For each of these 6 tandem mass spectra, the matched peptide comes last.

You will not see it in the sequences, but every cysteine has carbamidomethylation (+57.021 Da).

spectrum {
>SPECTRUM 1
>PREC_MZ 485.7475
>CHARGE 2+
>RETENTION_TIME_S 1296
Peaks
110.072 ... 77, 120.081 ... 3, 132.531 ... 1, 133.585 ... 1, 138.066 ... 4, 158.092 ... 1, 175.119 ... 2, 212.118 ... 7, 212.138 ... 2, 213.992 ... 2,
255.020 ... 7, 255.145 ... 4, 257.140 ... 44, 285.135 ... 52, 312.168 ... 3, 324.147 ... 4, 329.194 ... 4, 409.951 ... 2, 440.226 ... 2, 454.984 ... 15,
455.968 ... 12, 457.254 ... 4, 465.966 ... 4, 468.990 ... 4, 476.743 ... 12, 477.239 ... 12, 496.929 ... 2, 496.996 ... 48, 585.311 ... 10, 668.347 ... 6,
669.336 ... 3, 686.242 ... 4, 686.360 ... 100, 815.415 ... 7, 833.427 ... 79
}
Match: HFTQQGPR, almost certain
Explained peaks: {"110.072": "imm(H)", "120.081": "imm(F)", "158.092": "y1-NH3+", "175.119": "y1+", "255.145": "y2-NH3+", "257.140": "a2+", "285.135": "b2+", "312.168": "y3-NH3+", "329.194": "y3+", "440.226": "y4-NH3+", "457.254": "y4+", "476.743": "prec-H2O++", "477.239": "prec-NH3++", "585.311": "y5+", "668.347": "y6-H2O+", "669.336": "y6-NH3+", "686.360": "y6+", "815.415": "y7-H2O+", "833.427": "y7+"}

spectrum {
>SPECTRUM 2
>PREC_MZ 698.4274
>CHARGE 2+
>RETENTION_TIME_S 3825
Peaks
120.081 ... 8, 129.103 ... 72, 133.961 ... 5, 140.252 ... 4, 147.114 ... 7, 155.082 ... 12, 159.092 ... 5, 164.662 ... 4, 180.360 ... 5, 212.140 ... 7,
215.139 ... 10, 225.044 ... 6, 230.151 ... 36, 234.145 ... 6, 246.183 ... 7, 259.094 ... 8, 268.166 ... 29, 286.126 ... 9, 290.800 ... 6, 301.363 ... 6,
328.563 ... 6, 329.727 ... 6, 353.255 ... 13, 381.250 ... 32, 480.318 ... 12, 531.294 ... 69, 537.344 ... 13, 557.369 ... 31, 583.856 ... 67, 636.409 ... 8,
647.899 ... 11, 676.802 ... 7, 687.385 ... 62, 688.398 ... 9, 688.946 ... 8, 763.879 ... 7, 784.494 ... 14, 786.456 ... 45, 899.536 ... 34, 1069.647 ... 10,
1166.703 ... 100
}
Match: TKPGLLVGVPGMVK, almost certain
Explained peaks: {"129.103": "y1-H2O+", "147.114": "y1+", "155.082": "PG internal", "212.140": "b2-H2O+", "230.151": "b2+", "246.183": "y2+", "268.166": "PGL internal", "381.250": "PGLL internal", "480.318": "PGLLV internal", "531.294": "y5+", "537.344": "PGLLVG internal", "583.856": "y12++", "647.899": "y13++", "687.385": "y7+", "786.456": "y8+", "899.536": "y9+", "1069.647": "y11+", "1166.703": "y12+"}

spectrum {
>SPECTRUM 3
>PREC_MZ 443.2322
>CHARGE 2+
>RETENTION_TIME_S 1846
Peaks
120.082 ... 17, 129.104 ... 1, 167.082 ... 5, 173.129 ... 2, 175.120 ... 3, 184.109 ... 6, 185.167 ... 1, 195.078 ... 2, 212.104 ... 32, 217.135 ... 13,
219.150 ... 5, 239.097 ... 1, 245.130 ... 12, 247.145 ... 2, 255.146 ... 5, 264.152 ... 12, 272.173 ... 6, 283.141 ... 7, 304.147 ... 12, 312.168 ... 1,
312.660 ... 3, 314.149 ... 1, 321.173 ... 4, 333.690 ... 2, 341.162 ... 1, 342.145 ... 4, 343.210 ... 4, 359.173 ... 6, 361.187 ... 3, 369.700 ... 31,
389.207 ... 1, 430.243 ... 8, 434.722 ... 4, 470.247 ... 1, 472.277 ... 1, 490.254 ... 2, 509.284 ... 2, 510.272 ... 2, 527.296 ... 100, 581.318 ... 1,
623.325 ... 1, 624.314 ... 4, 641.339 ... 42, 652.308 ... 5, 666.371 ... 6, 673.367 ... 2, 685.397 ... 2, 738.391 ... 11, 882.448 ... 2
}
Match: FPNPSAPR, almost certain
Explained peaks: {"120.082": "imm(F)", "175.120": "y1+", "184.109": "PN-CO internal", "212.104": "PN internal", "217.135": "a2+", "245.130": "b2+", "255.146": "y2-NH3+", "264.152": "y5++", "272.173": "y2+", "312.168": "y6-H2O++", "312.660": "y6-NH3++", "321.173": "y6++", "341.162": "b3-H2O+", "342.145": "b3-NH3+", "343.210": "y3+", "359.173": "b3+", "361.187": "y7-NH3++", "369.700": "y7++", "430.243": "y4+", "434.722": "prec-NH3++", "509.284": "y5-H2O+", "510.272": "y5-NH3+", "527.296": "y5+", "623.325": "y6-H2O+", "624.314": "y6-NH3+", "641.339": "y6+", "738.391": "y7+"}

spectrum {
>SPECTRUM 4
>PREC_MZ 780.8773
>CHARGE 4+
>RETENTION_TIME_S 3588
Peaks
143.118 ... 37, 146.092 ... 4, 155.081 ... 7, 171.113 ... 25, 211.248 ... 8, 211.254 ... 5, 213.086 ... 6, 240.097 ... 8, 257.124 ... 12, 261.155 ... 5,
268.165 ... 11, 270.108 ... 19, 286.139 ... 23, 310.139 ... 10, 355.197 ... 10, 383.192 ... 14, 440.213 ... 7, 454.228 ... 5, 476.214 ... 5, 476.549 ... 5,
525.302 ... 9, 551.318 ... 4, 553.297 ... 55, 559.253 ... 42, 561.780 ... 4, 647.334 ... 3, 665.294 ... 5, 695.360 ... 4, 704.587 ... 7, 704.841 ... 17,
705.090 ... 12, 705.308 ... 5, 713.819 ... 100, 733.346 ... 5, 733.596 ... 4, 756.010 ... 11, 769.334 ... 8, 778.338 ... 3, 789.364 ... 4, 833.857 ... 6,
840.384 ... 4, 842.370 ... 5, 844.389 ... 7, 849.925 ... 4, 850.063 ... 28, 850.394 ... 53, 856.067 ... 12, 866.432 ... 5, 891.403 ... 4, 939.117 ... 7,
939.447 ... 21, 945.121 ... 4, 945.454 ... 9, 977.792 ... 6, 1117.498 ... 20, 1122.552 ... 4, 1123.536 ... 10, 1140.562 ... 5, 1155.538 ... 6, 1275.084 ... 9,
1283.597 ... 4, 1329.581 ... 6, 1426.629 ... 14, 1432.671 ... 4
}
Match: CPSKAVDPGLPSVKQEPPDPEEDKEENK picked at isotope +1, highly likely
Explained peaks: {"261.155": "y2+", "268.165": "PGL internal", "270.108": "DPG internal", "286.139": "AVD internal", "310.139": "PPD internal", "355.197": "GLPS internal", "383.192": "AVDP internal", "476.214": "y12+++", "476.549": "y12+++ 13C", "551.318": "PGLPSV internal", "559.253": "y9++", "561.780": "b11++", "647.334": "y5+", "665.294": "y11++", "705.308": "y12-NH3++", "713.819": "y12++", "769.334": "y13-H2O++", "778.338": "y13++", "833.857": "y14-NH3++", "842.370": "y14++", "891.403": "y7+", "1117.498": "y9+", "1122.552": "b11+", "1329.581": "y11+", "1426.629": "y12+"}

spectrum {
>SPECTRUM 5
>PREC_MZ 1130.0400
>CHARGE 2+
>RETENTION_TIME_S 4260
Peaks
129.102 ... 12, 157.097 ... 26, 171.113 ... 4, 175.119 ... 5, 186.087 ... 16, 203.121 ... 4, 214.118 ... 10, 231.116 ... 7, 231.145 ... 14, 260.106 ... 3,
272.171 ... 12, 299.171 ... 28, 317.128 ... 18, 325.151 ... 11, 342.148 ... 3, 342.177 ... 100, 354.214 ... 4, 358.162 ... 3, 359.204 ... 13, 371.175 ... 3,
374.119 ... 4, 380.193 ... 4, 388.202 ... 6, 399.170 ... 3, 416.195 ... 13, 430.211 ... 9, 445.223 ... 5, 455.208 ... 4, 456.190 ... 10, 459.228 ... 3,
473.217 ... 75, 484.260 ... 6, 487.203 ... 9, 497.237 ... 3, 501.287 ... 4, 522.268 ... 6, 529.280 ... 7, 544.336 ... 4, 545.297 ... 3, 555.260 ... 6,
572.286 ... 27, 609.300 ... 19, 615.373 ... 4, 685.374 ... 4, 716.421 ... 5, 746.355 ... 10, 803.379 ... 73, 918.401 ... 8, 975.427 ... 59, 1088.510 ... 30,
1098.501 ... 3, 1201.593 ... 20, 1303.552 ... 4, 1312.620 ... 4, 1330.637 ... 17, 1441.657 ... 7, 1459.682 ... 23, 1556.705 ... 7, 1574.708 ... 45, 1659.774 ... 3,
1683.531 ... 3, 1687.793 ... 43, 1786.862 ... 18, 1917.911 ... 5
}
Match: [+43.0058]-LGQMVIDEELLGDGHSYSPR, almost certain
Explained peaks: {"129.102": "a1+", "157.097": "b1+", "171.113": "LG internal", "175.119": "y1+", "186.087": "GQ internal", "203.121": "MV-CO internal", "214.118": "b2+", "231.116": "MV internal", "260.106": "QM internal", "272.171": "y2+", "317.128": "GQM internal", "325.151": "b3-NH3+", "342.177": "b3+", "358.162": "IDE internal", "359.204": "y3+", "374.119": "DEE internal", "416.195": "GQMV internal", "445.223": "a4+", "455.208": "b4-H2O+", "456.190": "b4-NH3+", "459.228": "MVID internal", "473.217": "b4+", "487.203": "IDEE internal", "522.268": "y4+", "555.260": "b5-NH3+", "572.286": "b5+", "609.300": "y5+", "685.374": "b6+", "746.355": "y6+", "803.379": "y7+", "918.401": "y8+", "975.427": "y9+", "1088.510": "y10+", "1201.593": "y11+", "1312.620": "y12-H2O+", "1330.637": "y12+", "1459.682": "y13+", "1556.705": "y14-H2O+", "1574.708": "y14+", "1687.793": "y15+", "1786.862": "y16+", "1917.911": "y17+"}

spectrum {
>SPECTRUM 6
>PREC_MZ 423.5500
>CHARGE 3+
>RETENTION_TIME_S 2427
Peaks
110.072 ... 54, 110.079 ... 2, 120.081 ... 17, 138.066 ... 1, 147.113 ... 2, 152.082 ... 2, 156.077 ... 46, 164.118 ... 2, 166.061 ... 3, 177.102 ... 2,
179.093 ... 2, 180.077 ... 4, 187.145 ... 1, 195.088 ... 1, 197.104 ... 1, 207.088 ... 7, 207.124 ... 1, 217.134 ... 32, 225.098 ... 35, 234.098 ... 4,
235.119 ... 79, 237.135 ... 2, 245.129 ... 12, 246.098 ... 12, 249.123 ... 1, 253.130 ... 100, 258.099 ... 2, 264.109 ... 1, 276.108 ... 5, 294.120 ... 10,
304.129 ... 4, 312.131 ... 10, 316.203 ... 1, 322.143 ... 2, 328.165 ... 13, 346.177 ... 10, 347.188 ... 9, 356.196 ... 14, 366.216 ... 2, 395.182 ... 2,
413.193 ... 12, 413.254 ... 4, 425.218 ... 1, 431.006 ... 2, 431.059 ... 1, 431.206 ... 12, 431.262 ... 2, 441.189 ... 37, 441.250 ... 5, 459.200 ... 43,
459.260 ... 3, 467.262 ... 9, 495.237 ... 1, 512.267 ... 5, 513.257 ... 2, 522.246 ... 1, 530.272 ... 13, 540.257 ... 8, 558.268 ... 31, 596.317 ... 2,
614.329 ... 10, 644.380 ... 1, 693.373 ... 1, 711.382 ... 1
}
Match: HSSFVPFTIPH, highly likely
Explained peaks: {"110.072": "imm(H)", "120.081": "imm(F)", "138.066": "y1-H2O+", "156.077": "y1+", "197.104": "a2+", "207.088": "b2-H2O+", "217.134": "PF-CO internal", "225.098": "b2+", "235.119": "y2-H2O+", "245.129": "PF internal", "249.123": "FT internal", "253.130": "y2+", "294.120": "b3-H2O+", "304.129": "SSF-H2O internal", "312.131": "b3+", "322.143": "SSF internal", "328.165": "b6++", "346.177": "PFT internal", "347.188": "y6-H2O++", "356.196": "y6++", "366.216": "y3+", "431.206": "a4+", "441.189": "b4-H2O+", "459.200": "b4+", "459.260": "PFTI internal", "467.262": "y4+", "530.272": "a5+", "540.257": "b5-H2O+", "558.268": "b5+", "596.317": "y5-H2O+", "614.329": "y5+", "693.373": "y6-H2O+", "711.382": "y6+"}

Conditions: The origin of the sample is Homo sapiens. Fragmentation was done with HCD.